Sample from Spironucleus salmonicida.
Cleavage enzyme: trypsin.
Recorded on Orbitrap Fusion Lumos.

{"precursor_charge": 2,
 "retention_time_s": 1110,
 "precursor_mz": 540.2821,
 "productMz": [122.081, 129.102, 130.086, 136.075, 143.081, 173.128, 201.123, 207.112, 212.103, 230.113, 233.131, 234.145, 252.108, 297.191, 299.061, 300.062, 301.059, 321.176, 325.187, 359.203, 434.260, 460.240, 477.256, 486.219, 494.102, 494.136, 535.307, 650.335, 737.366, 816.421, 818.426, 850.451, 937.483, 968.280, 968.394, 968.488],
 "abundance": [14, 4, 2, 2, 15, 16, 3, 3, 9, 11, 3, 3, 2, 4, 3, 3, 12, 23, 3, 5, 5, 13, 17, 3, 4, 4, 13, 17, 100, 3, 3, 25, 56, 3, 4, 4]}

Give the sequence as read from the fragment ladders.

The precursor ion at m/z 540.2821 carries charge 2+, so its neutral mass is 1078.550 Da.

y series, reading in from the C-terminus, initial value water plus a proton (19.018):
y2 234.145: +215.127 = a gap that could be K + S
y3 321.176: +87.031 = S
y4 434.260: +113.084 = L/I
y5 535.307: +101.047 = T
y6 650.335: +115.028 = D
y7 737.366: +87.031 = S
y8 850.451: +113.085 = L/I
y9 937.483: +87.032 = S
Whole peptide (MH+) minus the last y ion: 142.07 = perhaps A + A

Start at 1.007 (a proton) and follow the b series from the N-terminus:
b2 143.081: +142.074 = perhaps A + A
b3 230.113: +87.032 = S

Reading, N- to C-terminus: <142.074>SLSDTLS<215.127> (unresolved stretches are given as masses). Mass does not tell L from I, so L stands for either.

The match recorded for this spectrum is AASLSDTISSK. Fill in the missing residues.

142.074: AA, 142.074 by calculation
215.127: SK, 215.127 by calculation
Whole peptide: calculated 1078.551 Da, measured 1078.550.

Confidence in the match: 0.99
Identified fragments: 129.102 -> y1-18, 130.086 -> y1-17, 143.081 -> b2, 173.128 -> SL-28 internal, 201.123 -> SL internal, 212.103 -> b3-18, 230.113 -> b3, 234.145 -> y2, 321.176 -> y3, 325.187 -> b4-18, 434.260 -> y4, 460.240 -> y9-18^2, 535.307 -> y5, 650.335 -> y6, 737.366 -> y7, 850.451 -> y8, 937.483 -> y9